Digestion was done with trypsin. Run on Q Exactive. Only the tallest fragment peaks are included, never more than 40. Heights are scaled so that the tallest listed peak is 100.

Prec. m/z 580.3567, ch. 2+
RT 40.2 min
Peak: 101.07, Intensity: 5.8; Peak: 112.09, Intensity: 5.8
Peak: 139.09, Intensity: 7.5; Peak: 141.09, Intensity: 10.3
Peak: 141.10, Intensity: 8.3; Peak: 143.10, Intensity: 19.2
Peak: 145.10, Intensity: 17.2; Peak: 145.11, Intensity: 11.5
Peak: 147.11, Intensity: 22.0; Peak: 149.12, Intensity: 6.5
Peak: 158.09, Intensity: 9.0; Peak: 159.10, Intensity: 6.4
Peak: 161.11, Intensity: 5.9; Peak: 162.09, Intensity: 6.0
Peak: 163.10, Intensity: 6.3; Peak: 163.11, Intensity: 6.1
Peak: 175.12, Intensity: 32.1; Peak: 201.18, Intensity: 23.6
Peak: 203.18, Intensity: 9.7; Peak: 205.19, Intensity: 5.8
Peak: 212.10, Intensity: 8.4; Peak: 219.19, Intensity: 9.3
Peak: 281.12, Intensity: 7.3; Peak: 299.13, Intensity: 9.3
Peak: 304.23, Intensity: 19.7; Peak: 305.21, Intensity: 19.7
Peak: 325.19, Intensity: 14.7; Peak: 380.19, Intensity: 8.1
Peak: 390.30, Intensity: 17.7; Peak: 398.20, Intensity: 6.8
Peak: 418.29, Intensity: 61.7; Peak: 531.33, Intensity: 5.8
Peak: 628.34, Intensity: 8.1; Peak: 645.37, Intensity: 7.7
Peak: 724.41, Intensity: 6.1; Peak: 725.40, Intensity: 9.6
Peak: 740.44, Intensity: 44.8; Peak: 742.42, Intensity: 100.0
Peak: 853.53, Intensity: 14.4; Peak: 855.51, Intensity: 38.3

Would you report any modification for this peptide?
Affirmative: an iTRAQ 8-plex tag on the N-terminus.

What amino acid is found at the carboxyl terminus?
R (arginine).

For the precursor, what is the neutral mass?
Evaluating 2 × (m/z − 1.00728) gives 1158.699 Da.

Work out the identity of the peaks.
y1 +R (175.12); y5 (531.33); y6 +N (645.37); y7 +P (742.42); b1 +[iTRAQ8plex]-L (418.29); y1-17 (158.09); y6-17 (628.34); y7-18 (724.41); y7-17 (725.40); a1 (390.30); int PN (212.10); int PNS-18 (281.12); int PNS (299.13); int PNSV (398.20); immonium R-17 (112.09)

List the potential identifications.
- [iTRAQ8plex]-LPNSVLGR, very strong, 99%

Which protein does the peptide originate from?
EH domain-containing protein 2 (EHD2, Q9NZN4), residues 481 to 488.

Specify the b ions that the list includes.
b1.

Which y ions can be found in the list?
y1, y5, y6 and y7.

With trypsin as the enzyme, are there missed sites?
None present.